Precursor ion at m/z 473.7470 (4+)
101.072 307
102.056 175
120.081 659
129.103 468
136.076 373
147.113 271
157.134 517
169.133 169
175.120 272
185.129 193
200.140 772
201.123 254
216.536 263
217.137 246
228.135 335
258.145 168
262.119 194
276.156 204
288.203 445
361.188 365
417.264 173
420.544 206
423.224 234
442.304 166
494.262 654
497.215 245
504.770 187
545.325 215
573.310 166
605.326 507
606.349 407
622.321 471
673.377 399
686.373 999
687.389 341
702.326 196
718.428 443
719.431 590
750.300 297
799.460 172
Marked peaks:
175.120  y1+ +R
750.300  y5+
497.215  y8++ +SGV
417.264  b3+ +RLF
545.325  b4+ +Q
673.377  b5+ +Q
101.072  immonium Q
120.081  immonium F
136.076  immonium Y
Possible peptides:
- RLFQQILSGVDYC[+57.0215]HR	90%
Monoisotopic mass: 1890.9523 Da | Error: +3.5 ppm | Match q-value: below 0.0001 | From protein: 5'-AMP-activated protein kinase catalytic subunit alpha-1 (Prkaa1, Q5EG47) | Residues: 129-143 | Neutral mass: 1890.959 Da
Another precursor seems to contribute: KISLEDIQAFEK, 3+, precursor 474.26. Ions: y1+ 147.113, y2+ 276.156, y3+ 423.224, b4+ 442.304, y4+ 494.262, y5+ 622.321, b6+ 686.373, b7+ 799.460

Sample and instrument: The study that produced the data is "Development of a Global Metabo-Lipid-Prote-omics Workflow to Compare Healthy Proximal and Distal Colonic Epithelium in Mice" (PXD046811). Sample organism: Mus musculus. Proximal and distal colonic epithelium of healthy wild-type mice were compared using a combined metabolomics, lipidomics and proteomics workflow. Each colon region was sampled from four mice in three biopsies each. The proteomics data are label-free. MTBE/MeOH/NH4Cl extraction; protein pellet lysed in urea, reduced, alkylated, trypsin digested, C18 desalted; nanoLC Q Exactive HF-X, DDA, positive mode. The sample: genotype: wild type; health: healthy. Enzyme used for proteolysis: trypsin. Acquisition details: instrument Q Exactive HF-X, fragmentation HCD.